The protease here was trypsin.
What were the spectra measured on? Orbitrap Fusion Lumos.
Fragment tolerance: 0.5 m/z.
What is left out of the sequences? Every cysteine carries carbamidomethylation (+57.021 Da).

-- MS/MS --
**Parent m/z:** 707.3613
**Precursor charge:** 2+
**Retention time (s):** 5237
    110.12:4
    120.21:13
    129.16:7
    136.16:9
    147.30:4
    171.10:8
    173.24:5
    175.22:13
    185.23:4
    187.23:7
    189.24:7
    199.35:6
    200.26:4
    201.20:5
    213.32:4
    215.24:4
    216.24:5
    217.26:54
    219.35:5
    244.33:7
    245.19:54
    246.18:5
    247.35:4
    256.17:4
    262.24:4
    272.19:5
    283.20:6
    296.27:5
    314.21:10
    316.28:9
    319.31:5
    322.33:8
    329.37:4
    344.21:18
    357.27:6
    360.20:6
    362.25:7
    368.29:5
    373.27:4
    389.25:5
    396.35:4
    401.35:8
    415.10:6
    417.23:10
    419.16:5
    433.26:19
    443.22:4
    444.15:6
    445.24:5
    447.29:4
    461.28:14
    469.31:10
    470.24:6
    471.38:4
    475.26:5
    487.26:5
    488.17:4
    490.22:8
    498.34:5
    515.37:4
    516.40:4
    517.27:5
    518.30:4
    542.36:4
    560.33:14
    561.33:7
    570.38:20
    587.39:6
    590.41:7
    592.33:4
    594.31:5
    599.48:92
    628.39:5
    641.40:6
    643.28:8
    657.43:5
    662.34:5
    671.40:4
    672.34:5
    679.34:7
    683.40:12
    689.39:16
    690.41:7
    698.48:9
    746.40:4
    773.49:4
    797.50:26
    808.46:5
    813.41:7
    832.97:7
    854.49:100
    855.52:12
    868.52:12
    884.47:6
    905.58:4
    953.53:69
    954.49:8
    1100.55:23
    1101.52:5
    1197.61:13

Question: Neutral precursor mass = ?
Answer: Mass (neutral) 1412.708 Da, computed as (m/z − 1.00728) × 2.

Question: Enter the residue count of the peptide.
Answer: A total of 12 residues.

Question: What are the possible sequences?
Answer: TDPFVGNLTFFR (prob. 99%)

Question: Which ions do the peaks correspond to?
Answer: 854.49 y7 | 599.48 y10^2+ | 953.53 y8 | 217.26 b2 | 797.50 y6 | 1100.55 y9 | 570.38 y4 | 433.26 a4 | 560.33 b5 | 461.28 b4 | 120.21 Imm-F | 175.22 y1 | 1197.61 y10 | 855.52 y7 M+1 | 683.40 y5 | 314.21 b3 | 469.31 y3 | 698.48 precursor-H2O^2+ | 954.49 y8 M+1 | 322.33 y2 | 189.24 a2 | 561.33 b5 M+1 | 296.27 b3-H2O | 1101.52 y9 M+1 | 542.36 b5-H2O | 443.22 b4-H2O

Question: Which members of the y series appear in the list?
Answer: y1, y2, y3, y4, y5, y6, y7, y8, y9 and y10.

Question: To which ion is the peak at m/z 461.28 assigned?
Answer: For m/z 461.28, the assignment is b4: the first 4 residues (TDPF), charge 1+.

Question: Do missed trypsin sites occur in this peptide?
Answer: Zero missed sites.

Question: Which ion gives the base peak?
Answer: The peak at m/z 854.49 comes from y7, that is, the last 7 residues (GNLTFFR), charge 1+.